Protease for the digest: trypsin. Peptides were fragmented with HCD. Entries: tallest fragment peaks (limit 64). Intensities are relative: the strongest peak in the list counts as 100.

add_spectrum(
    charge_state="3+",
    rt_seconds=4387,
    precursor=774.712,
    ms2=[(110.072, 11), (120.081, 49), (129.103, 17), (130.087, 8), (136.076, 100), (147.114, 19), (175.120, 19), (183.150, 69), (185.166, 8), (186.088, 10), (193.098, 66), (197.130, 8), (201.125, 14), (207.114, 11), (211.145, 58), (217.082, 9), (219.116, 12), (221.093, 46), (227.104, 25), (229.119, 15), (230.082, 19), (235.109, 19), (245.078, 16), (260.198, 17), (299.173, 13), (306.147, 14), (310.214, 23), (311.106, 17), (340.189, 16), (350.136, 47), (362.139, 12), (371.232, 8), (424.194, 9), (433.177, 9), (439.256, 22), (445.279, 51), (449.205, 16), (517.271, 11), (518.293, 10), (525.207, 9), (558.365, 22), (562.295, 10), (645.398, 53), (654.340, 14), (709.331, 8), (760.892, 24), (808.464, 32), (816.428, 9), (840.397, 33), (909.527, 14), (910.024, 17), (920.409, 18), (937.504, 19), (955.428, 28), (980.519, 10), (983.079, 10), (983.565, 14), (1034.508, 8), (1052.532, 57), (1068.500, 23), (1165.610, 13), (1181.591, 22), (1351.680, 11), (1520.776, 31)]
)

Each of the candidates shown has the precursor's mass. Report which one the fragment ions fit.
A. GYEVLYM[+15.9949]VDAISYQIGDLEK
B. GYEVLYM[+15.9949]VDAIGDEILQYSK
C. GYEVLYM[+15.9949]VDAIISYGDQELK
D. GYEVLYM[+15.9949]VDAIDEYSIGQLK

It is D, GYEVLYM[+15.9949]VDAIDEYSIGQLK.

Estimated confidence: 99%
Peak identities: 129.103: y1-H2O, 130.087: y1-NH3, 136.076: Y immonium, 147.114: y1, 186.088: internal GQ, 193.098: a2, 201.125: internal SI, 217.082: internal DE-CO, 221.093: b2, 229.119: internal EV, 245.078: internal DE, 260.198: y2, 299.173: internal IGQ, 311.106: internal YM[+15.9949], 350.136: b3, 362.139: internal M[+15.9949]VD, 371.232: y3-NH3, 424.194: internal LYM[+15.9949], 433.177: internal M[+15.9949]VDA, 445.279: y4, 449.205: b4, 525.207: internal YM[+15.9949]VD, 558.365: y5, 562.295: b5, 645.398: y6, 808.464: y7, 937.504: y8, 1052.532: y9, 1165.610: y10, 1351.680: y12